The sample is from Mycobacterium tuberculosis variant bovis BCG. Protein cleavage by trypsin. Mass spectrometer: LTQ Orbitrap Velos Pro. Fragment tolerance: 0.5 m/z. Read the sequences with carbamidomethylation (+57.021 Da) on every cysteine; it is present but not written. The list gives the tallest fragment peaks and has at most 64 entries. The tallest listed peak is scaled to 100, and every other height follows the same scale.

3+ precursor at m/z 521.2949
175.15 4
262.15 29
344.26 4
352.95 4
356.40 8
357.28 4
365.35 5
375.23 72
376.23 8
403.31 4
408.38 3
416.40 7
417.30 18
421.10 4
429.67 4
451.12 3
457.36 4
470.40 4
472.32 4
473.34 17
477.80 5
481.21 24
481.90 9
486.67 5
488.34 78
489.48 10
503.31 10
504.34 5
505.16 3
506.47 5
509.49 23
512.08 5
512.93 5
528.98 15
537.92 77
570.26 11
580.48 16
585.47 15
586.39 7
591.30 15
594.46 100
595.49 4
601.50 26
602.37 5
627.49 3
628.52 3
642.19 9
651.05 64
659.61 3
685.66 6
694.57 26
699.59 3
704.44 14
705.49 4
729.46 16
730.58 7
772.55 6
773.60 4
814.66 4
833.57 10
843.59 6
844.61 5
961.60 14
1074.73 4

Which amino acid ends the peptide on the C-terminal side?
It is arginine (R).

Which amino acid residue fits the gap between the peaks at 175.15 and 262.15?
The residue mass of serine (S) is 87.03, which matches the gap of 87.00.

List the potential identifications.
RTFGELEQLLLSR
Probability correct: 0.99

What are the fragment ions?
175.15 → y1+
262.15 → y2+
352.95 → b6++
356.40 → y6-H2O++
365.35 → y6++
375.23 → y3+
376.23 → y3+ 13C
417.30 → b7++
429.67 → y7++
470.40 → y4-H2O+
481.21 → b8++
488.34 → y4+
489.48 → y4+ 13C
528.98 → b9-H2O++
537.92 → b9++
585.47 → b10-H2O++
591.30 → b5+
594.46 → b10++
601.50 → y5+
602.37 → y5+ 13C
651.05 → b11++
694.57 → b12++ or y12-H2O++
704.44 → b6+
705.49 → b6+ 13C
729.46 → y6+
730.58 → y6+ 13C
833.57 → b7+
961.60 → b8+

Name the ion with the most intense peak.
At m/z 594.46 the ion is b10++, which denotes the first 10 residues (RTFGELEQLL), charge 2+.

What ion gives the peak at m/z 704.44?
The ion b6+ gives the peak at m/z 704.44; it corresponds to the first 6 residues (RTFGEL), charge 1+.

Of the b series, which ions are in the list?
b5, b6, b7, b8, b9, b10 and b11.